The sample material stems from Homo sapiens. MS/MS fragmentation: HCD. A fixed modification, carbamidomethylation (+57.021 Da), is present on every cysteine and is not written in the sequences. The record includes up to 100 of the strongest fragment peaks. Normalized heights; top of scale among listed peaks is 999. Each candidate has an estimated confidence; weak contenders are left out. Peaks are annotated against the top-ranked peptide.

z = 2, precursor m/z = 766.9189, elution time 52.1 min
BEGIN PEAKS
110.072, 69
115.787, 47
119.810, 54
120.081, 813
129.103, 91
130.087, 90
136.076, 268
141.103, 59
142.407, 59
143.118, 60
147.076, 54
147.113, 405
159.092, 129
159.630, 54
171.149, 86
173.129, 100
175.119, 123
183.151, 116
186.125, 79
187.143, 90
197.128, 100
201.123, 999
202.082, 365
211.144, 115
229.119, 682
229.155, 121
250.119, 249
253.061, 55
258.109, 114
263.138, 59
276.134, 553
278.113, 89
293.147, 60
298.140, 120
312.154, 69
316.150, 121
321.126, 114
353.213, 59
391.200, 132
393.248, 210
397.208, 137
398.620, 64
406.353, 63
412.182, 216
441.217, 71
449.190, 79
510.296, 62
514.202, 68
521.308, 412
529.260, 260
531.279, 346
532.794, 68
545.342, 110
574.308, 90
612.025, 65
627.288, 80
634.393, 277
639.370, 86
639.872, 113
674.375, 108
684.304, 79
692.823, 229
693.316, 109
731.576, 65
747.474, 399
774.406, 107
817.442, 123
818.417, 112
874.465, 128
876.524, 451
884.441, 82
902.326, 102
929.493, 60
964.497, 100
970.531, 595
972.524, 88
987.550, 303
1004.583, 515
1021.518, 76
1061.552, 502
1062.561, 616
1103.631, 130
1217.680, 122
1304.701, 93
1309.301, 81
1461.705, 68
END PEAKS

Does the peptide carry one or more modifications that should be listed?
No reportable modification.

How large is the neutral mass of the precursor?
The m/z less the proton mass (1.00728), all multiplied by 2, is 1531.823 Da.

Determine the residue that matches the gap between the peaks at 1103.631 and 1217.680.
Gap 114.049: asparagine (N), residue mass 114.043.

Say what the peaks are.
120.081 (F immonium) | 129.103 (y1-18) | 130.087 (y1-17) | 147.113 (y1) | 201.123 (a2) | 202.082 (internal SN) | 229.119 (b2) | 229.155 (y2-17) | 258.109 (internal QE) | 276.134 (internal QF) | 298.140 (b3-18) | 316.150 (b3) | 393.248 (y3) | 412.182 (b4-18) | 521.308 (y4) | 529.260 (b5) | 634.393 (y5) | 747.474 (y6) | 876.524 (y7) | 987.550 (y8-17) | 1004.583 (y8) | 1103.631 (y9) | 1217.680 (y10) | 1304.701 (y11)

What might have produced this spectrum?
DLSNVQELLQFVK (almost certain, 99%)

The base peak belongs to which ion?
At m/z 201.123: a2, corresponding to the first 2 residues (DL), charge 1+, minus CO.

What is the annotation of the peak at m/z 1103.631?
For m/z 1103.631, the assignment is y9: the last 9 residues (VQELLQFVK), charge 1+.

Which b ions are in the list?
b2, b3 and b5.